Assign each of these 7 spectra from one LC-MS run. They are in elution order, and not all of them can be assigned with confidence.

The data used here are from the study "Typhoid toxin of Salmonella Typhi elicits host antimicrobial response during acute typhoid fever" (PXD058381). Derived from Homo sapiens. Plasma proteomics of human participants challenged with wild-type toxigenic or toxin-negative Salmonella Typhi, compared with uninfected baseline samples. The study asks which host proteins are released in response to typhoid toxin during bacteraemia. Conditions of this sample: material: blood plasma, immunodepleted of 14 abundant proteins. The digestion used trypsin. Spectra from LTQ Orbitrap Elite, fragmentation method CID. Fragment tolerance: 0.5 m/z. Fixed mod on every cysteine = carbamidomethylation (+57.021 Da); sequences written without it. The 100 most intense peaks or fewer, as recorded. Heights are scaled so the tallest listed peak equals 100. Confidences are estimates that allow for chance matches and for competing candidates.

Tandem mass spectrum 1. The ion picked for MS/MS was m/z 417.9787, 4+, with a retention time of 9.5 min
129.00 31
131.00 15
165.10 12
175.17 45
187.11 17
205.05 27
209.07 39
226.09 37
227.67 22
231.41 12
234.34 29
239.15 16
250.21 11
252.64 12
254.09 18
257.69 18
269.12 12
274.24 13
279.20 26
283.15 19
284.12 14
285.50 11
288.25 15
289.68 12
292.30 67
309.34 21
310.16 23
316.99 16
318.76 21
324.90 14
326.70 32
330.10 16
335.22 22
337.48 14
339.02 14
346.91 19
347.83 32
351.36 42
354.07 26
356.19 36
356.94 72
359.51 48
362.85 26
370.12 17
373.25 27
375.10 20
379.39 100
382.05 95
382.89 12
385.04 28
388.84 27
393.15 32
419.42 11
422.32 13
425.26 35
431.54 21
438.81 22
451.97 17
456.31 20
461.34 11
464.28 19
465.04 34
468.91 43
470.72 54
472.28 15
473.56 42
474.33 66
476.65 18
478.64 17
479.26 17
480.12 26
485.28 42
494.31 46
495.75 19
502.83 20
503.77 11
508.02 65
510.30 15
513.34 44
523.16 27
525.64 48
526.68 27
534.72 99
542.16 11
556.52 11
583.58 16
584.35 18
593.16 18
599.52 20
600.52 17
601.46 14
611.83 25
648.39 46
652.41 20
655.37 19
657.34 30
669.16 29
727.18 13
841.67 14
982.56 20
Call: GGKIEVQLKN[Deamidated]EHTSK
Confidence in the match: medium, 80%
Lower-ranked matches: GGKIEVQ[Deamidated]LKNEHTSK [very low, 15%]
Positional isomers that this scan does not fully resolve.
Fragment matches for the first candidate:
- 534.72: b10++
- 356.94: b7++
- 485.28: b5
- 356.19: b4
- 657.34: y11++
- 335.22: y3
- 599.52: b11++
- 593.16: y10++
- 472.28: y4

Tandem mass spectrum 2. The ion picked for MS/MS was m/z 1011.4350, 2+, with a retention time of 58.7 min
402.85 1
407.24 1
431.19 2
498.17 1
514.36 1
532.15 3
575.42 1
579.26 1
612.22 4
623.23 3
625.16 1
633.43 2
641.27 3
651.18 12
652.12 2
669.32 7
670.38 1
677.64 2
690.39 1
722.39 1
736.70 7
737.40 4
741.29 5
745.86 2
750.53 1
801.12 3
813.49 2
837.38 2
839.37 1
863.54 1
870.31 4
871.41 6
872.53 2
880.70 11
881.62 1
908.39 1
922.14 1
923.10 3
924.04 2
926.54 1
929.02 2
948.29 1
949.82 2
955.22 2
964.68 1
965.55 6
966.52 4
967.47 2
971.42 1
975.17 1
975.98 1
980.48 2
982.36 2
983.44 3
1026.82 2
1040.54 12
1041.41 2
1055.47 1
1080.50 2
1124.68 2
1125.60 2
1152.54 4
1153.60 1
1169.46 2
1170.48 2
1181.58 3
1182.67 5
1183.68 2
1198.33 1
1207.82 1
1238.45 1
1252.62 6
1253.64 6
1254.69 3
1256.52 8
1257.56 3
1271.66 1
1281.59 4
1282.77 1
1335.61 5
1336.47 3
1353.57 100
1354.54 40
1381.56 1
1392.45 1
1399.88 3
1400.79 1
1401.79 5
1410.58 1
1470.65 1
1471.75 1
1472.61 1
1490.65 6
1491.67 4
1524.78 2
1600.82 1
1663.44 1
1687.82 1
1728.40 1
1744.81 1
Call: [Formyl]-FSPATHPSEGLEENYCR
Confidence in the match: fairly high, 85%
Lower-ranked matches: FS[Formyl]PATHPSEGLEENYCR [very low, 5%]
Positional isomers that this scan does not fully resolve.
Elemental formula: C86H124N24O31S
Cleavages seen: 9 of 16
Order not shown by the fragments: F1-S2, P3-T5, S8-E9, N14-R17
Fragment matches for the first candidate:
- 1353.57: y11
- 1354.54: y11 isotope
- 651.18: b6-H2O
- 1040.54: y8
- 880.70: y15++
- 1256.52: y10
- 669.32: b6
- 1490.65: y12
- 1253.64: a12
- 871.41: y15-H2O++
- 741.29: y5
- 1335.61: y11-H2O
- 1281.59: b12
- 612.22: y4
- 1491.67: y12 isotope
- 1152.54: b11
- 870.31: y6
- 641.27: a6
- 1257.56: y10 isotope
- 983.44: y7
- 532.15: b5
- 745.86: y12++
- 982.36: b9
- 652.12: b6-H2O isotope
- 1041.41: y8 isotope
- 1153.60: b11 isotope
- 1282.77: b12 isotope
- 670.38: b6 isotope

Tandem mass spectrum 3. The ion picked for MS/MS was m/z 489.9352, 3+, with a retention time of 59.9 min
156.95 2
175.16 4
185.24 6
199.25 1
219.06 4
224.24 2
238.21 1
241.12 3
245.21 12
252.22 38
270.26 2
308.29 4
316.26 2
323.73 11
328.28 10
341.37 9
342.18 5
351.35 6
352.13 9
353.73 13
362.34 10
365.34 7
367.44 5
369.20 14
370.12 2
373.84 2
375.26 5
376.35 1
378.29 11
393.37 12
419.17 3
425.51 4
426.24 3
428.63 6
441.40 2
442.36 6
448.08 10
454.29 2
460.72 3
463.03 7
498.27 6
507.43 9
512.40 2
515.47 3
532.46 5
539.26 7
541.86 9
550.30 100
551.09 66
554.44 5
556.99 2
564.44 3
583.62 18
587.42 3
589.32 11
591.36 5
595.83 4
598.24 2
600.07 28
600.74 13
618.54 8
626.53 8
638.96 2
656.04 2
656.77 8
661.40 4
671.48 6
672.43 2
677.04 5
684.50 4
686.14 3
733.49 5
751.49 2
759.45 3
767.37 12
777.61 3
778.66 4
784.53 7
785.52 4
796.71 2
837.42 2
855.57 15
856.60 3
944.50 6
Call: [Formyl]-KLVPFATELHER
Confidence in the match: medium, 65%
Lower-ranked matches: K[Formyl]LVPFATELHER [very low, 20%]
Positional isomers that this scan does not fully resolve.
Fragment matches for the first candidate:
- 550.30: y9++
- 252.22: b2-H2O
- 600.07: y10++
- 855.57: y7
- 369.20: b3
- 767.37: y6-NH3 or b7-H2O
- 393.37: b7++
- 341.37: a3
- 352.13: b3-NH3
- 656.77: y11++
- 784.53: y6
- 554.44: y4
- 175.16: y1
- 684.50: b6
- 856.60: y7 isotope
- 270.26: b2
- 370.12: b3 isotope

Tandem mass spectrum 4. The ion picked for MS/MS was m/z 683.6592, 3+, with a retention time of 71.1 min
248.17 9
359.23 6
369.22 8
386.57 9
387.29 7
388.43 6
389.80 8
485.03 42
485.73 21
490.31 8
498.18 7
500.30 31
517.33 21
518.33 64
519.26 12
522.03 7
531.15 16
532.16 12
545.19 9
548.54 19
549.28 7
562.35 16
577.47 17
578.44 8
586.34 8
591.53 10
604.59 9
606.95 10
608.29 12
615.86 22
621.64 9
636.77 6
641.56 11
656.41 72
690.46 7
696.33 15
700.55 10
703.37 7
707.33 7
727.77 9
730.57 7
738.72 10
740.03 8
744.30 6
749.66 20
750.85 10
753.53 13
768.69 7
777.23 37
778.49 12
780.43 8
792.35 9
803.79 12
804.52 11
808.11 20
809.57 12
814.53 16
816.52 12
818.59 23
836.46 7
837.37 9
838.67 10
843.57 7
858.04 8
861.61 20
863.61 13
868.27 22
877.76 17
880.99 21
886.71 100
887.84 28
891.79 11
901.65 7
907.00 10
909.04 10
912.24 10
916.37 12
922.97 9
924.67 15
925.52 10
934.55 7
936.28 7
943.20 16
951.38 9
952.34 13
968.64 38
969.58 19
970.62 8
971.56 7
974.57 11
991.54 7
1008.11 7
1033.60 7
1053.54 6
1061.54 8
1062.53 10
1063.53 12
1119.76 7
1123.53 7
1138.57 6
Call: RLYGSEAFATDFQDSAAAK selected as M+1
Confidence in the match: low, 40%
Lower-ranked matches: R[Deamidated]LYGSEAFATDFQDSAAAK [very low, 25%]
A deamidated peptide is hard to tell from a heavier isotope of the unmodified one.
Fragment matches for the first candidate:
- 518.33: y10-H2O++
- 777.23: b7
- 577.47: b5
- 562.35: y6
- 924.67: b8
- 952.34: y9
- 925.52: b8 isotope
- 837.37: y8
- 490.31: b4
- 578.44: b5 isotope
- 690.46: y7
- 1053.54: y10

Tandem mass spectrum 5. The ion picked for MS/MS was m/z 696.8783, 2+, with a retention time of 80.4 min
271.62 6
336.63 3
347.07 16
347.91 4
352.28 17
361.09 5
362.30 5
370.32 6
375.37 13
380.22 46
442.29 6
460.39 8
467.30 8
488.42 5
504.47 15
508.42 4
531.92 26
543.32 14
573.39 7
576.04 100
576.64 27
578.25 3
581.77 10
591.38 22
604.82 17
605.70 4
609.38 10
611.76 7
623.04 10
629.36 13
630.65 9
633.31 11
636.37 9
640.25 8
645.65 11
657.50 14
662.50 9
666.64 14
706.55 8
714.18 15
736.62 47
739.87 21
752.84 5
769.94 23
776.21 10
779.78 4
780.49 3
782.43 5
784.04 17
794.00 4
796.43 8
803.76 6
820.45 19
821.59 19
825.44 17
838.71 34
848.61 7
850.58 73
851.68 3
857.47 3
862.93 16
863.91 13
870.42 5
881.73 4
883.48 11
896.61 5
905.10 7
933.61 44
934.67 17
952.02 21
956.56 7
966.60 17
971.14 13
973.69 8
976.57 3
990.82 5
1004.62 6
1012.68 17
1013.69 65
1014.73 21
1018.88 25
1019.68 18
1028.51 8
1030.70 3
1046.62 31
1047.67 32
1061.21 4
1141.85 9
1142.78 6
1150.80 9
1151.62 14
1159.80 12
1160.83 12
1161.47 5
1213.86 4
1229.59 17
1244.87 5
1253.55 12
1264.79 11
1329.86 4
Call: [Formyl]-ITHYNYLILSK
Confidence in the match: fairly high, 85%
Elemental formula: C66H101N15O18
Cleavages seen: 8 of 10
Order not shown by the fragments: I1-T2, S10-K11
Fragment matches:
- 576.04: y9++
- 850.58: y7
- 1013.69: y8
- 736.62: y6
- 380.22: b3
- 933.61: b7
- 1046.62: b8
- 1014.73: y8 isotope
- 820.45: b6
- 352.28: a3
- 934.67: b7 isotope
- 543.32: b4
- 657.50: b5
- 629.36: a5
- 1159.80: b9
- 1150.80: y9
- 460.39: y4
- 1028.51: b8-H2O
- 573.39: y5
- 442.29: y4-H2O
- 851.68: y7 isotope

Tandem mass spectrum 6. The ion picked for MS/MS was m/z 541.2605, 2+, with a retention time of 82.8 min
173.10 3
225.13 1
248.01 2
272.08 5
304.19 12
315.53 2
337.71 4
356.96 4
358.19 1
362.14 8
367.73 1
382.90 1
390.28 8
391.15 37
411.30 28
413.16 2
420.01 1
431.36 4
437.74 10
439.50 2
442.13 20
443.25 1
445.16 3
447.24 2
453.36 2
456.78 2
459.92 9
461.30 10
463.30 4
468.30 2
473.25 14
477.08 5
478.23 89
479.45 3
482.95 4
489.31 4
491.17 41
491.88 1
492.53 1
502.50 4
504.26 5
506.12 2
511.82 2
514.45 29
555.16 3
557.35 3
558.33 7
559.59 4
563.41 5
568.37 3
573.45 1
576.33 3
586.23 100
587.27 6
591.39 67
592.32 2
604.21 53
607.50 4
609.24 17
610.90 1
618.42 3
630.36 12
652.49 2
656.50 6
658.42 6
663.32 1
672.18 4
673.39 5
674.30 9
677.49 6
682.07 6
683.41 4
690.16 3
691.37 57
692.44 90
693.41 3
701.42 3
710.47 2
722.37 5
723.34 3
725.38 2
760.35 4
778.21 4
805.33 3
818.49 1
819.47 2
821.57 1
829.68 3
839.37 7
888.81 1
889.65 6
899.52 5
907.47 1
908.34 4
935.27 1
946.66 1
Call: [Formyl]-VDFTLSSER
Confidence in the match: fairly high, 90%
Elemental formula: C46H72N12O18
Cleavages seen: 6 of 8
Order not shown by the fragments: V1-D2, E8-R9
Fragment matches:
- 586.23: b5-H2O
- 692.44: y6
- 478.23: y4
- 591.39: y5
- 691.37: b6
- 604.21: b5
- 491.17: b4
- 391.15: y3
- 411.30: y7-H2O++
- 473.25: b4-H2O
- 304.19: y2
- 461.30: y4-NH3
- 674.30: y6-H2O or b6-NH3
- 362.14: a3
- 390.28: b3
- 839.37: y7
- 587.27: b5-H2O isotope
- 673.39: b6-H2O
- 760.35: b7-H2O
- 693.41: y6 isotope
- 592.32: y5 isotope

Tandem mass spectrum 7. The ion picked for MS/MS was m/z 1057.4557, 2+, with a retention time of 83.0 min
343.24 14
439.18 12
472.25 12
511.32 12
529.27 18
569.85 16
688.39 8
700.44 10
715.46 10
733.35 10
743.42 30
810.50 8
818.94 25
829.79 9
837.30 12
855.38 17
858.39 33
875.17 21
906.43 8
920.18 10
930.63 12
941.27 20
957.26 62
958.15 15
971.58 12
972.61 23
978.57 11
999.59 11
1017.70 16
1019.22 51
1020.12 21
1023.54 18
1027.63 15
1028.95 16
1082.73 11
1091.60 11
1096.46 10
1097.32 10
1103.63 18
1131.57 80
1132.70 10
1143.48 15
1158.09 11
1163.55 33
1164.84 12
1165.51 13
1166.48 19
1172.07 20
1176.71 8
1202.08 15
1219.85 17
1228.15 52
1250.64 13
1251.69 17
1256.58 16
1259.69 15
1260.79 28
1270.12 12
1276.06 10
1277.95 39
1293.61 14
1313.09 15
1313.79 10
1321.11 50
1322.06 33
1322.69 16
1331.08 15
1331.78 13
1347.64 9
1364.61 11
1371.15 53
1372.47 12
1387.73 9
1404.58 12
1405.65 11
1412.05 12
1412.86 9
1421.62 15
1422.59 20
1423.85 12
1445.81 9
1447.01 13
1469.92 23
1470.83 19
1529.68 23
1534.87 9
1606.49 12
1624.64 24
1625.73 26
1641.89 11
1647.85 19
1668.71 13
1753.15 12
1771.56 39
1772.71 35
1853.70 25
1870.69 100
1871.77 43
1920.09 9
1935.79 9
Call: [Formyl]-CSYTEDAQCIDGTIEVPK
Confidence in the match: fairly high, 90%
Elemental formula: C87H136N22O35S2
Cleavages seen: 9 of 17
Order not shown by the fragments: C1-Y3, T4-A7, G12-I14, P17-K18
Fragment matches:
- 1870.69: b16
- 1131.57: y10
- 1871.77: b16 isotope
- 1771.56: b15
- 1772.71: b15 isotope
- 858.39: y8
- 743.42: y7
- 1625.73: b14-H2O isotope
- 1853.70: b16-NH3
- 1624.64: b14-H2O
- 855.38: b7
- 1259.69: y11
- 343.24: y3
- 837.30: b7-H2O
- 971.58: y9
- 472.25: y4
- 439.18: b3
- 1132.70: y10 isotope